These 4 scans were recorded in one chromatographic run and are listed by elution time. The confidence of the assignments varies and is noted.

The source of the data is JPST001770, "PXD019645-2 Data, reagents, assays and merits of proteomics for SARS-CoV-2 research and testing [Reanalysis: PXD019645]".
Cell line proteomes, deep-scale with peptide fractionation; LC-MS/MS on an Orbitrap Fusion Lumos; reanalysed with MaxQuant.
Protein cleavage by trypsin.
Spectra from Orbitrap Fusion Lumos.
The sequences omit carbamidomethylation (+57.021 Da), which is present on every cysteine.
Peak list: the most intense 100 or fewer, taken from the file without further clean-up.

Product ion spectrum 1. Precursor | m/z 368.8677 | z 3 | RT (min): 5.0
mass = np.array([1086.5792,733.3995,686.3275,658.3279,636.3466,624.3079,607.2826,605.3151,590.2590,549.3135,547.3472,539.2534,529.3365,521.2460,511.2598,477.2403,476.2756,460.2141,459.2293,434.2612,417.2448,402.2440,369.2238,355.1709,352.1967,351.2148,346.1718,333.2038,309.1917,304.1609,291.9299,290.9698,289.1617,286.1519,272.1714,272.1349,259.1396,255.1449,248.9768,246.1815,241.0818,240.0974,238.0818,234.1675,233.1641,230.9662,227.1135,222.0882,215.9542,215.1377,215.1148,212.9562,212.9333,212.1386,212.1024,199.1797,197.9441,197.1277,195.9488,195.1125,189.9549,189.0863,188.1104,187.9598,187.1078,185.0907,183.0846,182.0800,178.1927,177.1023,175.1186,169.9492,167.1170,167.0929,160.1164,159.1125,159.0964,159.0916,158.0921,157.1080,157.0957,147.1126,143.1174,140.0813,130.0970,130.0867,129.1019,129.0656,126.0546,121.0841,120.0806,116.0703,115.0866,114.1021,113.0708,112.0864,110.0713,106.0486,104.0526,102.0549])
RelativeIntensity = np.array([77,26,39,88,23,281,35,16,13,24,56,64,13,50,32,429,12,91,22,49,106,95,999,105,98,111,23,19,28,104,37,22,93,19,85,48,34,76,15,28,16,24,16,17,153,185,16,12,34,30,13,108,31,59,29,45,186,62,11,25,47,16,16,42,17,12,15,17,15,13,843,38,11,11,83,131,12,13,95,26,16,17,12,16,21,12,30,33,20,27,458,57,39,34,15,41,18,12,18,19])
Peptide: QSRPSFINR (confidence 0.95)
Intensity explained: 29%; Bond coverage: 6 of 8
Labelled peaks: y1 175.1186; y2 289.1617; y3 402.2440; y4 549.3135; y5 636.3466; y6 733.3995; y1-H2O 157.1080; y1-NH3 158.0921; y2-NH3 272.1349; b3-NH3 355.1709; b5-NH3 539.2534; b6-NH3 686.3275; imm R-NH3 112.0864; imm F 120.0806; imm F M+1 121.0841; y1-NH3 M+1 159.0964

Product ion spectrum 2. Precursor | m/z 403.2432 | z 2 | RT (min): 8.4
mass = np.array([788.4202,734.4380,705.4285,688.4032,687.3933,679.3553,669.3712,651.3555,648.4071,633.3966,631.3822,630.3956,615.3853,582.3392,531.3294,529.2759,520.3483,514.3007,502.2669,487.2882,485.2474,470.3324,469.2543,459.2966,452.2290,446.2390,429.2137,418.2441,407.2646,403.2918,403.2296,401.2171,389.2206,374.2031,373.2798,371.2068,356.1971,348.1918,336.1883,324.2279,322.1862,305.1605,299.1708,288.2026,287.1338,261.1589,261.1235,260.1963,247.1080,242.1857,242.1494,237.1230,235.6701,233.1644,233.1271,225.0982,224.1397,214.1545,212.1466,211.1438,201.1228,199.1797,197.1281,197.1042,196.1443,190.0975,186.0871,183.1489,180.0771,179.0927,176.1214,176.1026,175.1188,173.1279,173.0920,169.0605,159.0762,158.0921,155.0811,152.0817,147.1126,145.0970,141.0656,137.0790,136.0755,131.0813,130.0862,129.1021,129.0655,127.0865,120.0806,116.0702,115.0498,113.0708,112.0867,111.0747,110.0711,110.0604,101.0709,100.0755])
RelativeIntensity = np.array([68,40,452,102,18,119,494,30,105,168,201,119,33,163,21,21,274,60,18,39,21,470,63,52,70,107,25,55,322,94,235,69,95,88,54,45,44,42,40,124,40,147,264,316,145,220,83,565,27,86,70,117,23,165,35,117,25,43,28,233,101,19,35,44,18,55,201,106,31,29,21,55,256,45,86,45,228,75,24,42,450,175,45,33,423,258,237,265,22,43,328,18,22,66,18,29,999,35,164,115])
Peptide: ATYPLLK (confidence 0.95)
Intensity explained: 26%; Bond coverage: 6 of 6
Labelled peaks: y1 147.1126; y2 260.1963; y3 373.2798; y4 470.3324; y4^2 235.6701; y5 633.3966; y6 734.4380; b2 173.0920; y1-H2O 129.1021; y1-NH3 130.0862; y2-H2O 242.1857; b2-H2O 155.0811; a2 145.0970; int PLL 324.2279; int YPLL 487.2882; imm Y 136.0755; imm Y M+1 137.0790

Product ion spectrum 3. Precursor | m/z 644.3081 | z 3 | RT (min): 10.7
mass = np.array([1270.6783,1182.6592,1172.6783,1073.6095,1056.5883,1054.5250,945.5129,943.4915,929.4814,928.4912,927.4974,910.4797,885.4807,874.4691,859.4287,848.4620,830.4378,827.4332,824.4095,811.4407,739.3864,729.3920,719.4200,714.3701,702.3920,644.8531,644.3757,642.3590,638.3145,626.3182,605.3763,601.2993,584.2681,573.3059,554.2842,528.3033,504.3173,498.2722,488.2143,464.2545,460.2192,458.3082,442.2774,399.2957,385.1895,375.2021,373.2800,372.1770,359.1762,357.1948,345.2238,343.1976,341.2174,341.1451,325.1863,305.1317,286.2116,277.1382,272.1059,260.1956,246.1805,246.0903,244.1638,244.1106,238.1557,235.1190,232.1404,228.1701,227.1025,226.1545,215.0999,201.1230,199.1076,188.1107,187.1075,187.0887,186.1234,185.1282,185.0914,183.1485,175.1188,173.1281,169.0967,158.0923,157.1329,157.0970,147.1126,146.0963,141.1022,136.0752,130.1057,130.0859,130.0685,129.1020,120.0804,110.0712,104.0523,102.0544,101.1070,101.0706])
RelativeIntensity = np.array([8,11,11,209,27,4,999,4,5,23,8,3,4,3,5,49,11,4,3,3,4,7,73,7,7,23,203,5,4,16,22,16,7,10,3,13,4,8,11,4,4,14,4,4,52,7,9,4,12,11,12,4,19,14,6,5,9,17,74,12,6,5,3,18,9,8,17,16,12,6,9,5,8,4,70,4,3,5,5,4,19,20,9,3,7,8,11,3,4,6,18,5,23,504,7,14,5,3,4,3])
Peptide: no reliable match

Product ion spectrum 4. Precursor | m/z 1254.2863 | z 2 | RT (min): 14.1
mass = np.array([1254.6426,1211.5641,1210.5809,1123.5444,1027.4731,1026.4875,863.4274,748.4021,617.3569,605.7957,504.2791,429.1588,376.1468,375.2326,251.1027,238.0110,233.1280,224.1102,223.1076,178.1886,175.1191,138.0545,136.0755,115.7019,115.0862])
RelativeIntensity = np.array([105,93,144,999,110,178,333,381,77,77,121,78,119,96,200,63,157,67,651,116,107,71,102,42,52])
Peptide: no peptide assigned